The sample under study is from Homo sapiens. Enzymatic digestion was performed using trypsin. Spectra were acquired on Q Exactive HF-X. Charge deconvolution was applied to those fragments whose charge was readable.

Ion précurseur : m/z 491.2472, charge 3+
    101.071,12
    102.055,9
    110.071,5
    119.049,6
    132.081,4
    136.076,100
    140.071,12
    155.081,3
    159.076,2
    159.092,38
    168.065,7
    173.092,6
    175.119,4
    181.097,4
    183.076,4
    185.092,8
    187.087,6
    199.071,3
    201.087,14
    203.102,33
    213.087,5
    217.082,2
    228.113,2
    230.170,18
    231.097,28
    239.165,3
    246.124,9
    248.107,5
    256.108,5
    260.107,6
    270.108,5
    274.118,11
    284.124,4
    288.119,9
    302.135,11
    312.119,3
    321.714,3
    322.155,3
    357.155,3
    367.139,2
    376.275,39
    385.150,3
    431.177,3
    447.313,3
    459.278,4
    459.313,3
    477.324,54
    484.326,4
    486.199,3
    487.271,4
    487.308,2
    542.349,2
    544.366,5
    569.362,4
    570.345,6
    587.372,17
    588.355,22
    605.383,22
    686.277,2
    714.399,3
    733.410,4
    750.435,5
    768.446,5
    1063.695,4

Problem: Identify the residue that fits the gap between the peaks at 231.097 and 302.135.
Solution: The difference is 71.038, which corresponds to alanine (A), residue mass 71.037.

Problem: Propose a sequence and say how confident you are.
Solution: TEAESWYQTK(+229.16) (0.99)

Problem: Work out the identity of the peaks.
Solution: 101.071 (Imm-Q) | 102.055 (Imm-E) | 136.076 (Imm-Y) | 159.092 (Imm-W) | 173.092 (EA-CO internal) | 183.076 (EA-H2O internal) | 199.071 (ES-H2O internal) | 201.087 (EA internal) | 203.102 (a2+) | 213.087 (b2-H2O+) | 217.082 (ES internal) | 230.170 (cleaved tag) | 231.097 (b2+) | 239.165 (y2++) | 246.124 (SW-CO internal) | 256.108 (SW-H2O internal) | 270.108 (AES-H2O internal) | 274.118 (SW internal) | 284.124 (b3-H2O+) | 288.119 (AES internal) | 302.135 (b3+) | 376.275 (y1+) | 431.177 (b4+) | 459.313 (y2-H2O+) | 477.324 (y2+) | 587.372 (y3-H2O+) | 588.355 (y3-NH3+) | 605.383 (y3+) | 686.277 (b6-H2O+) | 750.435 (y4-H2O+) | 768.446 (y4+)

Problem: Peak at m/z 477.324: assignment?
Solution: For m/z 477.324, the assignment is y2+: the last 2 residues (TK), charge 1+.

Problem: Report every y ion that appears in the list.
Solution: y1, y2, y3 and y4.

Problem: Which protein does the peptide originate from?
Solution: Keratin, type II cytoskeletal 5 (KRT5, P13647), residues 355 to 364.